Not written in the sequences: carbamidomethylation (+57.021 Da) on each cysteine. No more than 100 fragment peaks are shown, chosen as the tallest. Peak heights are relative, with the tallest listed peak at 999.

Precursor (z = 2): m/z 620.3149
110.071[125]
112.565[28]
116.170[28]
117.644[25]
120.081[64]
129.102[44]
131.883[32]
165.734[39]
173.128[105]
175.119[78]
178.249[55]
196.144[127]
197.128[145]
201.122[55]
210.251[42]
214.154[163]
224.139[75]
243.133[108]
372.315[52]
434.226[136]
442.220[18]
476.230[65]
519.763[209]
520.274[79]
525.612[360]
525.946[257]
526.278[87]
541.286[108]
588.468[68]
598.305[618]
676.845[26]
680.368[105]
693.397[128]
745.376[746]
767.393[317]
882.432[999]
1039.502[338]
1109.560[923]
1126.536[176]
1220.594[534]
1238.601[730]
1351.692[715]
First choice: ISSNASFVTEGK
Certainty: leaning, 80%
Competing matches: something unlisted (doubtful, 20%)
Observed mass: 1238.615 Da
Explained peaks:
120.081: immonium F
129.102: y1-H2O
173.128: a2
201.122: b2
434.226: y4
680.368: y6
767.393: y7
1039.502: y10
1126.536: y11

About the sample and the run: The sample originates from Staphylococcus aureus. The digestion used trypsin. Instrument: Orbitrap Fusion Lumos.